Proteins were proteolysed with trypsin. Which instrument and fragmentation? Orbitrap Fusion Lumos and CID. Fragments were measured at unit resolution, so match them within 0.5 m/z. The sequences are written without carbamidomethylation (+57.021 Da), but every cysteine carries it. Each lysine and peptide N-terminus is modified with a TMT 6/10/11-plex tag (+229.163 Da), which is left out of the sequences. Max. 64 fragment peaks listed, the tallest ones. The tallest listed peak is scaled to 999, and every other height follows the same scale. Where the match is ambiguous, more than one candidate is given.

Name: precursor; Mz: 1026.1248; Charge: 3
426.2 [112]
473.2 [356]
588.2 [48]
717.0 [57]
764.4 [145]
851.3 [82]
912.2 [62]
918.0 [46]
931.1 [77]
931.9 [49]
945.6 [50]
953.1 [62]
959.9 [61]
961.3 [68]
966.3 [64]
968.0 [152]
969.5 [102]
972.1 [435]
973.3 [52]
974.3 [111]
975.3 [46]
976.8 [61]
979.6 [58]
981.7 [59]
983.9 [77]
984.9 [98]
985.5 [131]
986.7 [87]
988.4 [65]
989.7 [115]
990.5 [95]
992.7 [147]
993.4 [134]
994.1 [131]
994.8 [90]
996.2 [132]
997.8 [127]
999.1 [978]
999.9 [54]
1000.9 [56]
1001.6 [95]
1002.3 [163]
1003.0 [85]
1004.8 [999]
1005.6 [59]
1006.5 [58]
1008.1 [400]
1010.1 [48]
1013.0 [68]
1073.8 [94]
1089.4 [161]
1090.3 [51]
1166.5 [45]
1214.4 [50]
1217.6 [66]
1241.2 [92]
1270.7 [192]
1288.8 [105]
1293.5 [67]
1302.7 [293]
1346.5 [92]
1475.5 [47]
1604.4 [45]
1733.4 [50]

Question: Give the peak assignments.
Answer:
mz,ion
473.2,y2
1302.7,b21++
1089.4,b8
764.4,y5
996.2,b15-H2O++
985.5,y15-H2O++
994.1,y15++
426.2,y6++
974.3,b7
1346.5,b10
851.3,y6
1293.5,b21-H2O++
1217.6,b9
966.3,y7
1090.3,b8 M+1
1214.4,y9
1733.4,b13
588.2,b4
1475.5,b11
975.3,b7 M+1
1604.4,b12

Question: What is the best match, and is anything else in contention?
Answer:
1. TAGEEEQDQEEEEEM[+15.9949]TDSPGHPK 99%

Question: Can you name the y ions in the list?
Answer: y2, y5, y6, y7, y9 and y15.

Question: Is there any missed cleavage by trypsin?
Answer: No missed cleavages.

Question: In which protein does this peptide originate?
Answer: Canopy FGF signaling regulator 4 (CNPY4, A0A0B8RT24), residues 213 to 235.